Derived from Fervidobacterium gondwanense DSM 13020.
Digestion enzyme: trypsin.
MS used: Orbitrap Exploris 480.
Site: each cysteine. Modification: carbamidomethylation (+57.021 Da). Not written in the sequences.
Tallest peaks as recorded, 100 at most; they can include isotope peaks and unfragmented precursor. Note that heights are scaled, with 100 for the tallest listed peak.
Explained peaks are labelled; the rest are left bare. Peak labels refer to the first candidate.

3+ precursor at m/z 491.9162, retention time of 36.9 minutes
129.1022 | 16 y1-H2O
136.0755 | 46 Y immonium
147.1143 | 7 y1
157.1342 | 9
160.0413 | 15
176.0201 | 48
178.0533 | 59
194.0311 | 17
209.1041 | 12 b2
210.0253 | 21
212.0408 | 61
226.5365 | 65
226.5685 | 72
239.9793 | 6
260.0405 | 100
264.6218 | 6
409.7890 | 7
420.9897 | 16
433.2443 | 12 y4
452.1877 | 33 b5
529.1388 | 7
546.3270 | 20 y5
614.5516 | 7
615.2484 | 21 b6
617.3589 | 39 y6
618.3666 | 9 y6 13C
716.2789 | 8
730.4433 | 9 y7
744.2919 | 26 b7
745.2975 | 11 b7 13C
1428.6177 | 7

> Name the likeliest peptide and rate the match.
HADAGYEIAINTAK, probability 99%

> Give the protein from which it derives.
Urocanate hydratase (hutU, A0A1M7T6I4), residues 526 to 539.